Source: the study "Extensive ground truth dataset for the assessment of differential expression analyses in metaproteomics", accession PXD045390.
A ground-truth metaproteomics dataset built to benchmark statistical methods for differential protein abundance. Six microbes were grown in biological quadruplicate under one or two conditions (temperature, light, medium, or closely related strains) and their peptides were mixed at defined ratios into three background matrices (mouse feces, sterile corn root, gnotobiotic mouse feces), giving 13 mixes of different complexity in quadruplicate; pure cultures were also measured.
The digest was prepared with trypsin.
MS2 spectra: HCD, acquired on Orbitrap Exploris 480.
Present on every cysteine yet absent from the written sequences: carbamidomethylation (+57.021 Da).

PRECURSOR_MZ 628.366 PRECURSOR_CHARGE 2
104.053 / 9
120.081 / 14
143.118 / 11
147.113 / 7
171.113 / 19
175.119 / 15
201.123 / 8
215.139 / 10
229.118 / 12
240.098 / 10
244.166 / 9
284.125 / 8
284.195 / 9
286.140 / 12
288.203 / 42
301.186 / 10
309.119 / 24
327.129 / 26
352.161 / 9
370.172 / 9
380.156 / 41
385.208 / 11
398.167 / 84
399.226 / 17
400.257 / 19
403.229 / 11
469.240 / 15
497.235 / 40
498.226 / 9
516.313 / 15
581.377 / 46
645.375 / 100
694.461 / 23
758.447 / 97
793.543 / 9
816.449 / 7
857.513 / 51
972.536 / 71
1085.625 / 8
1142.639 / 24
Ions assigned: 175.119 [y1 +R]; 288.203 [y2 +L]; 403.229 [y3 +D]; 516.313 [y4 +I]; 758.447 [y6 +EL]; 857.513 [y7 +V]; 972.536 [y8 +D]; 1085.625 [y9 +I]; 1142.639 [y10 +G]; 171.113 [b2 +LG]; 284.195 [b3 +I]; 399.226 [b4 +D]; 143.118 [a2]; 201.123 [int ID-CO]; 229.118 [int ID]; 286.140 [int GID]; 385.208 [int GIDV]
Possible identities: {"LGIDVELIDLR": 0.50, "IGIDVELIDLR": 0.50}
The I/L forms fit the peaks equally well.